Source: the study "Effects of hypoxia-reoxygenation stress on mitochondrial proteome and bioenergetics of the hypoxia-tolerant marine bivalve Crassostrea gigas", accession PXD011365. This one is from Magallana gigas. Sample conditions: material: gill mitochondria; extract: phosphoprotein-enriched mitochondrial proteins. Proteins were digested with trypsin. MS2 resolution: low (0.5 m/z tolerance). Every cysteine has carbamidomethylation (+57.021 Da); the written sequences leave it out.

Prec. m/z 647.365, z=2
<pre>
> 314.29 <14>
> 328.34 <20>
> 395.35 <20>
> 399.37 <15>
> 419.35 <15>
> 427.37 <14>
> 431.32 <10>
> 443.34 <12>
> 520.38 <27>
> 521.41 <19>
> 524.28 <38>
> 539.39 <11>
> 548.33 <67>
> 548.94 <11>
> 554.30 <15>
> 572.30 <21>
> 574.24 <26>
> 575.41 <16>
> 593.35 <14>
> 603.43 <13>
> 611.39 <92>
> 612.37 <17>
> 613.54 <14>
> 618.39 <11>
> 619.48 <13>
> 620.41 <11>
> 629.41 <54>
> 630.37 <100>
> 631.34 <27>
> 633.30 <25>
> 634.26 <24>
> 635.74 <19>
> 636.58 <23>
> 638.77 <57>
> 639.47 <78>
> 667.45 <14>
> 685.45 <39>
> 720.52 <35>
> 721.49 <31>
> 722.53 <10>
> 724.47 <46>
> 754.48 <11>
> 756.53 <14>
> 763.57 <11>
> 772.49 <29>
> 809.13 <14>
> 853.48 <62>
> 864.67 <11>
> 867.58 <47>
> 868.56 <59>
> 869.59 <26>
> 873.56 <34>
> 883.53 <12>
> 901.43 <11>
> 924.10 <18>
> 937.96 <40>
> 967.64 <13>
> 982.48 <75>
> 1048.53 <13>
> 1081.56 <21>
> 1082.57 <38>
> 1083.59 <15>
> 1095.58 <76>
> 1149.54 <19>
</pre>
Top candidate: VLDVFSITLMR
Estimated confidence: 0.90
Molecular formula: C59H100N14O16S
Matched intensity: 15%
Bond coverage: 6 of 10
Ion assignments:
419.35  y3
520.38  y4
720.52  y6
867.58  y7
1081.56  y9
328.34  b3
427.37  b4
756.53  b7-H2O
399.37  a4
638.77  parent-H2O^2